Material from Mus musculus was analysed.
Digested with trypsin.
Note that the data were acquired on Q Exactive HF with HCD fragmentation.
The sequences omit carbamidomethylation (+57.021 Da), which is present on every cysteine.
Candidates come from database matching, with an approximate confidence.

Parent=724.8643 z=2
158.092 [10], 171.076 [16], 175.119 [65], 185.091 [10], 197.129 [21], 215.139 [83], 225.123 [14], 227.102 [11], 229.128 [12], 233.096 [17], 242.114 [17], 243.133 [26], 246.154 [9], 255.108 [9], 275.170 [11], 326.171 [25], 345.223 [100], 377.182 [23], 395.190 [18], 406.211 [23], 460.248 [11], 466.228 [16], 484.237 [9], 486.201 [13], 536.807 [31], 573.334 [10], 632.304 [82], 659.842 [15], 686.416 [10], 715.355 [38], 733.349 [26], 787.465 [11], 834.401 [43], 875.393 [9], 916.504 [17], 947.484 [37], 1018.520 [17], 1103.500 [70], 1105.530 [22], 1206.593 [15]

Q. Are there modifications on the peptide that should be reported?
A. Negative.

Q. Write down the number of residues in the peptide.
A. A total of 13 residues.

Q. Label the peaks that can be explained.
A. {"275.170": "y2 +QK", "406.211": "y3 +M", "632.304": "y5 +PE", "733.349": "y6 +T", "834.401": "y7 +T", "947.484": "y8 +L", "1018.520": "y9 +A", "1206.593": "y11 +TS", "243.133": "b2 +EL", "225.123": "b2-18", "326.171": "b3-18", "484.237": "b5-18", "215.139": "a2", "227.102": "internal PE", "486.201": "internal PEMQ"}

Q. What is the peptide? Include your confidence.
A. {"ELTSALTTPEMQK": 0.99}
Further peaks fit a co-eluting peptide: EMDRETLIDVAR [z=2] - y1 175.119, y2 246.154, y3 345.223, y4 460.248, y5 573.334, y6 686.416, y7 787.465, b7 875.393, y8 916.504, b9 1103.500